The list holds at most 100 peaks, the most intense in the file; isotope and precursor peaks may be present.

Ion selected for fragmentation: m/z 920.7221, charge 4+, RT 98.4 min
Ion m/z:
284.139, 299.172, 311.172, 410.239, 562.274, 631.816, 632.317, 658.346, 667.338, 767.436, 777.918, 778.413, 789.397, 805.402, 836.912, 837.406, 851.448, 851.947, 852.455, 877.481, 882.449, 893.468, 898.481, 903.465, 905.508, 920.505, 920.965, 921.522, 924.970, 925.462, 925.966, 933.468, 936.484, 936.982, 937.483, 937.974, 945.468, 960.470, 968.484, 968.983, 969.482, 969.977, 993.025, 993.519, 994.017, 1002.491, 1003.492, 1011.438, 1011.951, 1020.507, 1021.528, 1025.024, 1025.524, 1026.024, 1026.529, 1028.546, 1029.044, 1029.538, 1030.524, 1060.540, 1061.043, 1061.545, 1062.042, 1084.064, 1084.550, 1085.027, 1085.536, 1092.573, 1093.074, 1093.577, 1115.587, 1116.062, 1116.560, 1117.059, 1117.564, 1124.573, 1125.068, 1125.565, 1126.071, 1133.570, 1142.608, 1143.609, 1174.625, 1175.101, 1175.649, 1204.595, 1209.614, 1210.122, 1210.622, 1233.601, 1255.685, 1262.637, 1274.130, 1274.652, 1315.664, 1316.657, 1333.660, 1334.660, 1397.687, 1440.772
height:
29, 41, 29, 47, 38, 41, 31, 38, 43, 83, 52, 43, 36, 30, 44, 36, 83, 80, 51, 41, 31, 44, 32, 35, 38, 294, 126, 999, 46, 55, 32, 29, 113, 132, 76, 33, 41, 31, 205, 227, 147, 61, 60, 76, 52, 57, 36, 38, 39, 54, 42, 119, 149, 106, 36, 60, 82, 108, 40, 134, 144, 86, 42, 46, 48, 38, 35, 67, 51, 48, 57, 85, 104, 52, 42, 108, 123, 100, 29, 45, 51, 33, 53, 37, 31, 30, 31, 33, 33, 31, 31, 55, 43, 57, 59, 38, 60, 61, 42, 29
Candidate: GIGTVTFEQSIEAVQAISM(+15.99)FNGQLLFDRPMHVK (confidence 99%)
Mods: oxidation on M19; Chemical formula: C164H259N43O49S2; Error: +1.5 ppm; Intensity explained: 63%; Cleavages seen: 18 of 32; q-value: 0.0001; Protein match: Heterogeneous nuclear ribonucleoprotein M (HNRNPM, P52272); Protein's organism: Homo sapiens; Precursor neutral mass: 3678.859 Da; Residues the ladder does not order: G1-E8, G22-Q23, L25-F26, R28-K33
Ions assigned:
internal AVQ: 299.172
b4-H2O: 311.172
b5-H2O: 410.239
b7-H2O: 658.346
y6: 767.436
y13++: 777.918
y13++ isotope: 778.413
b8: 805.402
y14++: 851.448
y14++ isotope: 851.947
y14++ 2nd isotope: 852.455
y7: 882.449
y15++: 924.970
b9: 933.468
y16-CH4SO++: 936.484
y16-CH4SO++ isotope: 936.982
y16-CH4SO++ 2nd isotope: 937.483
y16++: 968.484
y16++ isotope: 968.983
y16++ 2nd isotope: 969.482
y16++ 3rd isotope: 969.977
y17-CH4SO++: 993.025
y17-CH4SO++ isotope: 993.519
y17-CH4SO++ 2nd isotope: 994.017
b10-H2O: 1002.491
b10-H2O isotope: 1003.492
b10: 1020.507
y17++: 1025.024
y17++ isotope: 1025.524
y17++ 2nd isotope: 1026.024
y17++ 3rd isotope: 1026.529
y18-CH4SO++: 1028.546
y18-CH4SO++ isotope: 1029.044
y18-CH4SO++ 2nd isotope: 1029.538
y18++: 1060.540
y18++ isotope: 1061.043
y18++ 2nd isotope: 1061.545
y18++ 3rd isotope: 1062.042
y19-CH4SO++: 1092.573
y19-CH4SO++ isotope: 1093.074
y19-CH4SO++ 2nd isotope: 1093.577
b11-H2O: 1115.587
y19-NH3++: 1116.062
y19-NH3++ isotope: 1116.560
y19-NH3++ 2nd isotope: 1117.059
y19-NH3++ 3rd isotope: 1117.564
y19++: 1124.573
y19++ isotope: 1125.068
y19++ 2nd isotope: 1125.565
y19++ 3rd isotope: 1126.071
b11: 1133.570
y9: 1142.608
y9 isotope: 1143.609
y21++: 1209.614
y21++ isotope: 1210.122
y21++ 2nd isotope: 1210.622
y10: 1255.685
b12: 1262.637
y22++: 1274.130
b13-H2O: 1315.664
b13-H2O isotope: 1316.657
b13: 1333.660
b13 isotope: 1334.660
y12: 1440.772

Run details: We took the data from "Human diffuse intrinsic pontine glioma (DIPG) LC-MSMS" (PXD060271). Species of origin: Homo sapiens. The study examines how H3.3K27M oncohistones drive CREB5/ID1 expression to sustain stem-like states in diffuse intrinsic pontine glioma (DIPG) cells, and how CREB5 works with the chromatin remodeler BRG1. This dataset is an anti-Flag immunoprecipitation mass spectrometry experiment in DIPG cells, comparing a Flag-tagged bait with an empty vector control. Sample conditions: material: cells; extract: anti-Flag immunoprecipitation. Digestion enzyme: trypsin. Mass spectrometer Q Exactive HF, fragmentation HCD.